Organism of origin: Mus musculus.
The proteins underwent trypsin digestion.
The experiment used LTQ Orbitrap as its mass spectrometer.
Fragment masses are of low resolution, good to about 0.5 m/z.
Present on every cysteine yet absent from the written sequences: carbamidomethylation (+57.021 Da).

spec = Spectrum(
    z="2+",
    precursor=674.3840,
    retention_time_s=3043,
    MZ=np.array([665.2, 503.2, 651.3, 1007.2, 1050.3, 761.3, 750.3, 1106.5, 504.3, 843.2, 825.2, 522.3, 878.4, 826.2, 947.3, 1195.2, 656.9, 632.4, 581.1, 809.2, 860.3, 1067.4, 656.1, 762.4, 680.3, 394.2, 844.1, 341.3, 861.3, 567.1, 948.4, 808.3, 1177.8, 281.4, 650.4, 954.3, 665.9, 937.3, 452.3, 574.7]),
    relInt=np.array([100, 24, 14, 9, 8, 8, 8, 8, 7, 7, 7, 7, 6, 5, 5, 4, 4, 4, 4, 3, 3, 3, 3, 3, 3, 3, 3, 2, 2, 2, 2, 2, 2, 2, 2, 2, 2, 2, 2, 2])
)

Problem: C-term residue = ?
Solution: The residue is lysine (K).

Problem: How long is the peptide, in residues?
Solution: It contains 11 residues.

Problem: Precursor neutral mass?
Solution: 1346.753 Da; that is (m/z − 1.00728) times 2.

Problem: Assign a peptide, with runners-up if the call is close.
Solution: {"QLVEQVEQIQK[Label:13C(6)]": "very high, 99%"}

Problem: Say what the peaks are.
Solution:
665.2  p-H2O++
651.3  y5+
1007.2  y8+
1050.3  b9-NH3+
750.3  y6+
1106.5  y9+
522.3  y4+
878.4  y7+
581.1  b5-NH3+
809.2  b7-NH3+
860.3  y7-H2O+
1067.4  b9+
680.3  b6-NH3+
394.2  y3+
341.3  b3+
808.3  b7-H2O+
954.3  b8+
937.3  b8-NH3+

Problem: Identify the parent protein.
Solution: Transmembrane emp24 domain-containing protein 9 (Tmed9, Q99KF1), residues 170 to 180.

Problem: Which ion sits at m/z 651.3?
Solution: The ion at m/z 651.3 is y5+, corresponding to the last 5 residues (EQIQK), charge 1+.

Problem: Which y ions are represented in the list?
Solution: y3, y4, y5, y6, y7, y8 and y9.

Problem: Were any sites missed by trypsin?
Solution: No, none.